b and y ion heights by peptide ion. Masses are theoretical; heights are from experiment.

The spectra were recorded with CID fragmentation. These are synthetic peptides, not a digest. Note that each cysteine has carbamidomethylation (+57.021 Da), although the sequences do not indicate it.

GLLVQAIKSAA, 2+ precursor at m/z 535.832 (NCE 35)
161.092;144 y2,
171.113;123 b2,
245.155;3 y5++,
248.124;947 y3,
280.674;3 y6++,
284.197;1381 b3,
344.703;93 y7++,
376.219;3455 y4,
383.265;1669 b4,
394.237;244 y8++,
412.274;1499 b8++,
450.779;620 y9++,
455.790;3208 b9++,
489.303;1772 y5,
491.308;10000 b10++,
507.321;204 y10++,
511.324;897 b5,
560.340;1825 y6,
582.361;1527 b6,
688.399;3096 y7,
695.445;4866 b7,
787.467;1377 y8,
823.540;2759 b8,
900.551;320 y9,
910.572;2158 b9,
981.609;677 b10

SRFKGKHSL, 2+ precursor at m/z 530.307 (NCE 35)
219.134;738 y2,
244.140;792 b2,
271.158;71 y5++,
352.714;450 b6++,
356.193;3840 y3,
391.209;207 b3,
421.243;5488 b7++,
464.759;10000 b8++,
484.288;403 y4,
486.791;1438 y8++,
519.304;1453 b4,
541.309;566 y5,
576.325;336 b5,
669.404;232 y6,
704.420;8857 b6,
816.473;1064 y7,
841.479;527 b7

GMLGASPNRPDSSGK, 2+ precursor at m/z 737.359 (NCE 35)
291.166;428 y3,
302.153;279 b3,
359.175;271 b4,
378.198;4155 y4,
430.212;415 b5,
479.241;771 y9++,
491.250;55 b10++,
493.225;100 y5,
517.244;886 b6,
522.757;2046 y10++,
558.276;922 y11++,
586.786;5098 y12++,
590.278;2053 y6,
592.280;59 b12++,
614.297;381 b7,
635.796;106 b13++,
643.328;7700 y13++,
664.307;307 b14++,
708.849;975 y14++,
728.340;7568 b8,
746.379;468 y7,
860.422;494 y8,
884.441;2610 b9,
957.475;10000 y9,
981.493;102 b10,
1044.507;5312 y10,
1096.520;7754 b11,
1115.544;1170 y11,
1172.565;2837 y12,
1183.552;671 b12,
1270.584;949 b13,
1285.650;453 y13,
1327.606;940 b14

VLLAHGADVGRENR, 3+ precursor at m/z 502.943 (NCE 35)
175.119;81 y1,
213.160;1075 b2,
267.674;17 b5++,
289.162;486 y2,
296.184;42 b6++,
316.167;43 y5++,
326.244;534 b3,
365.701;4153 y6++,
389.216;121 b8++,
397.281;227 b4,
418.204;276 y3,
438.751;107 b9++,
458.733;269 y8++,
467.261;368 b10++,
487.244;2136 y9++,
534.340;433 b5,
545.312;31 b11++,
555.774;3730 y10++,
574.306;96 y4,
591.292;4312 y11++,
591.361;4312 b6,
609.833;788 b12++,
631.327;261 y5,
647.834;10000 y12++,
662.398;115 b7,
666.855;99 b13++,
704.376;601 y13++,
730.395;462 y6,
777.425;1526 b8,
845.422;11 y7,
876.494;351 b9,
916.460;10 y8,
933.515;5 b10,
973.481;7 y9

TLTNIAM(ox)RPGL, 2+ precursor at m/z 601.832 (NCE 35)
189.123;43 y2,
215.139;856 b2,
286.176;2208 y3,
295.160;25 y5++,
316.187;670 b3,
330.679;20 y6++,
387.221;475 y7++,
430.230;643 b4,
442.277;3267 y4,
444.242;241 y8++,
459.247;177 b8++,
494.766;7773 y9++,
536.284;1790 b10++,
543.314;3428 b5,
551.308;217 y10++,
589.313;2324 y5,
614.351;545 b6,
660.350;10000 y6,
761.386;1171 b7,
773.434;1373 y7,
887.477;2050 y8,
917.487;3142 b8,
988.524;2084 y9,
1071.562;63 b10,
1101.609;6 y10

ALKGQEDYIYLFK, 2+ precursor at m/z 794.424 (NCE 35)
294.181;1388 y2,
313.223;322 b3,
314.177;142 b6++,
370.245;526 b4,
407.265;1187 y3,
423.742;297 y6++,
453.222;214 b8++,
481.255;353 y7++,
498.303;1175 b5,
509.764;251 b9++,
570.329;3337 y4,
591.295;339 b10++,
627.346;1406 b6,
638.316;855 y10++,
683.413;1329 y5,
702.364;10000 y11++,
721.372;1006 b12++,
742.373;2239 b7,
758.906;2571 y12++,
846.476;2284 y6,
905.436;727 b8,
961.503;1718 y7,
1018.520;2949 b9,
1090.546;1752 y8,
1181.584;2142 b10,
1218.604;936 y9,
1275.626;5898 y10,
1294.668;2810 b11,
1403.721;534 y11,
1441.736;1070 b12,
1516.805;33 y12

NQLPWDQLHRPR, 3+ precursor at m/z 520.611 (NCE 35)
175.119;48 y1,
243.109;1746 b2,
272.172;56 y2,
283.169;42 y4++,
339.712;95 y5++,
356.193;1814 b3,
403.741;327 y6++,
428.273;64 y3,
453.246;55 b4,
461.254;88 y7++,
554.294;158 y8++,
565.332;20 y4,
566.780;24 b9++,
602.820;10000 y9++,
639.325;45 b5,
659.362;7812 y10++,
678.416;41 y5,
693.357;80 b11++,
723.392;137 y11++,
754.352;60 b6,
806.474;42 y6,
882.410;7 b7,
921.501;6 y7,
995.495;6 b8

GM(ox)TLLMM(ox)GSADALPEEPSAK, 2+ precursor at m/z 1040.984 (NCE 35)
305.182;26 y3,
306.112;87 b3,
402.235;964 y4,
419.196;162 b4,
531.277;401 y5,
532.280;253 b5,
564.283;153 y11++,
636.309;8 y13++,
660.320;183 y6,
663.320;157 b6,
709.827;230 y14++,
757.373;10000 y7,
775.347;107 y15++,
810.356;455 b7,
867.377;280 b8,
870.457;1117 y8,
888.431;197 y17++,
938.955;134 y18++,
941.494;923 y9,
954.409;400 b9,
1012.473;571 y19++,
1025.446;576 b10,
1056.521;572 y10,
1127.558;647 y11,
1140.473;374 b11,
1211.510;1003 b12,
1214.590;306 y12,
1271.611;931 y13,
1324.595;4507 b13,
1418.647;638 y14,
1549.687;729 y15,
1550.690;488 b15,
1662.771;531 y16,
1679.733;972 b16,
1775.855;30 y17,
1934.854;79 b19

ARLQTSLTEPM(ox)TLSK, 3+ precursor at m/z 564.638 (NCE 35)
171.118;13 b3++,
228.146;105 b2,
234.145;533 y2,
235.148;95 b4++,
298.160;32 y5++,
329.188;193 b6++,
341.230;56 b3,
346.686;2515 y6++,
347.229;2515 y3,
385.730;1234 b7++,
411.207;333 y7++,
436.253;1562 b8++,
448.277;306 y4,
461.731;1959 y8++,
469.288;348 b4,
500.775;4341 b9++,
518.273;339 y9++,
570.336;189 b5,
595.312;159 y5,
612.313;118 y11++,
622.819;408 b11++,
657.368;1097 b6,
676.342;84 y12++,
692.365;10000 y6,
729.885;1462 b13++,
732.884;258 y13++,
770.452;1324 b7,
773.401;1057 b14++,
821.407;1313 y7,
871.500;883 b8,
922.455;1715 y8,
1000.542;982 b9,
1035.539;101 y9,
1097.595;7 b10

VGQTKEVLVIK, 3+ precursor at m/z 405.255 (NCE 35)
130.602;921 y2++,
147.113;1564 y1,
157.097;2329 b2,
180.136;285 y3++,
257.653;658 b5++,
260.197;3066 y2,
285.156;956 b3,
286.213;1349 y5++,
359.265;7939 y3,
371.708;2484 b7++,
386.203;1835 b4,
428.250;994 b8++,
465.305;5181 y8++,
472.349;10000 y4,
477.785;338 b9++,
514.298;1002 b5,
529.334;6821 y9++,
534.327;399 b10++,
557.845;2996 y10++,
571.418;3037 y5,
643.341;3049 b6,
700.460;2181 y6,
742.409;2427 b7,
828.555;228 y7,
855.493;1215 b8,
929.603;181 y8,
954.562;668 b9

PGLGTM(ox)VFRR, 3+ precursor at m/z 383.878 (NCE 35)
155.081;839 b2,
166.114;6 y2++,
175.119;179 y1,
268.166;285 b3,
289.182;44 y4++,
325.187;39 b4,
331.220;117 y2,
362.700;10000 y5++,
413.224;215 y6++,
426.235;38 b5,
441.734;1711 y7++,
478.288;74 y3,
488.258;216 b9++,
498.276;3655 y8++,
526.787;6226 y9++,
573.270;59 b6,
577.357;22 y4,
672.339;18 b7,
819.407;2 b8

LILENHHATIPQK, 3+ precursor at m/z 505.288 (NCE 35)
147.113;56 y1,
227.175;594 b2,
243.158;55 y4++,
275.171;52 y2,
329.200;24 y6++,
340.259;91 b3,
372.224;698 y3,
397.730;163 y7++,
429.235;115 b7++,
464.754;157 b8++,
466.259;199 y8++,
469.302;161 b4,
485.308;500 y4,
515.277;93 b9++,
523.281;316 y9++,
571.819;121 b10++,
583.345;29 b5,
586.356;115 y5,
587.802;833 y10++,
620.346;43 b11++,
644.344;10000 y11++,
657.393;166 y6,
684.375;326 b12++,
700.886;826 y12++,
720.404;39 b6,
794.452;75 y7,
857.463;16 b7,
928.500;5 b8,
931.511;15 y8,
1029.548;26 b9,
1142.632;37 b10

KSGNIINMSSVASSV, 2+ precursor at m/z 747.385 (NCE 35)
216.134;122 b2,
273.156;87 b3,
292.150;1404 y3,
363.187;902 y4,
364.208;253 b7++,
387.199;732 b4,
462.256;977 y5,
473.245;427 b9++,
500.283;2494 b5,
549.288;1056 y6,
566.295;1381 b11++,
601.814;2834 b12++,
613.367;5918 b6,
636.320;6426 y7,
645.330;3738 b13++,
688.846;10000 b14++,
727.410;3210 b7,
767.360;1583 y8,
858.450;4497 b8,
881.403;4309 y9,
945.482;2006 b9,
994.487;2091 y10,
1032.514;2072 b10,
1107.571;247 y11,
1131.583;6255 b11,
1202.620;6074 b12,
1221.614;171 y12,
1278.636;309 y13,
1289.652;2054 b13,
1365.668;93 y14,
1376.684;45 b14